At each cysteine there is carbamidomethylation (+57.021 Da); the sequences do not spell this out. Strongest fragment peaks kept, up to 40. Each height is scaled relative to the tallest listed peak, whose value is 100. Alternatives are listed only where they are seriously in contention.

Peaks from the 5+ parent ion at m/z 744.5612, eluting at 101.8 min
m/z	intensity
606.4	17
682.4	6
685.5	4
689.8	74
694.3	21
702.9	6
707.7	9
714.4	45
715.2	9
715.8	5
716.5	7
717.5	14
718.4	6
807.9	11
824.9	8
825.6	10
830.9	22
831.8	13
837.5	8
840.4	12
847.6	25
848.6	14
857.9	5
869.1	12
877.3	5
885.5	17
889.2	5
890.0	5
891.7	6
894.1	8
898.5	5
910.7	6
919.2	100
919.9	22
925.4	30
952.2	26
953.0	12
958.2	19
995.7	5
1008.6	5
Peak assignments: none
Best hit: not identified

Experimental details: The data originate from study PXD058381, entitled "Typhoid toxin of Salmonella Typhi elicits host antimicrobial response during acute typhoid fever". Sample organism: Homo sapiens. The sample: material: blood plasma, immunodepleted of 14 abundant proteins. Digest: trypsin. Mass spectrometer: LTQ Orbitrap Elite. Fragmentation method: CID. The fragment scans are low resolution (about ±0.5 m/z).